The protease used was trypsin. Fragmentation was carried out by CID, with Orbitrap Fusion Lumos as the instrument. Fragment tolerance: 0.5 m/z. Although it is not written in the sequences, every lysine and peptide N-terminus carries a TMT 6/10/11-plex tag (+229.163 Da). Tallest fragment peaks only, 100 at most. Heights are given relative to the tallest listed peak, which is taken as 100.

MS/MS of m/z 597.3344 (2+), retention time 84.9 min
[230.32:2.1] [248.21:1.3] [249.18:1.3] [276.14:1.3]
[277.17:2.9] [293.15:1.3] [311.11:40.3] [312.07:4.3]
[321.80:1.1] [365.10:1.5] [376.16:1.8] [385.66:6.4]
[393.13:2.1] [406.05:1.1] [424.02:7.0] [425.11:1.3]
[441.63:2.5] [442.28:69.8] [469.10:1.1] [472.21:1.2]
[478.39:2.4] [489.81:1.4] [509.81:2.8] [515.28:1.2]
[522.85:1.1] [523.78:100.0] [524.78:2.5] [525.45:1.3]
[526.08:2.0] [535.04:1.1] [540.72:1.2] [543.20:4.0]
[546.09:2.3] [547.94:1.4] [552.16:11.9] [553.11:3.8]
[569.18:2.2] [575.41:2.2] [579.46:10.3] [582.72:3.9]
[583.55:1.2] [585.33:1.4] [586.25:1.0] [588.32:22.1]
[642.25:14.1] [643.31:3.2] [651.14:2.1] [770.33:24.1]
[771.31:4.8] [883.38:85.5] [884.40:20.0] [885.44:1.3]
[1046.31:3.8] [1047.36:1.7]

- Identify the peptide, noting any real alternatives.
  {"ELAVQIYE": 0.99}

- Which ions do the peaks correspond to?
  311.11 [y2+], 424.02 [y3+], 425.11 [y3+ iso1], 543.20 [b3+], 552.16 [y4+], 553.11 [y4+ iso1], 588.32 [precursor-H2O++], 642.25 [b4+], 643.31 [b4+ iso1], 651.14 [y5+], 770.33 [b5+], 771.31 [b5+ iso1], 883.38 [b6+], 884.40 [b6+ iso1]

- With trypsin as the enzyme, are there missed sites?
  Count: 0.

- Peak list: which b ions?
  b3, b4, b5 and b6.

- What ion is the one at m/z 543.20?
  m/z 543.20 is labelled b3+, which refers to the first 3 residues (ELA), charge 1+.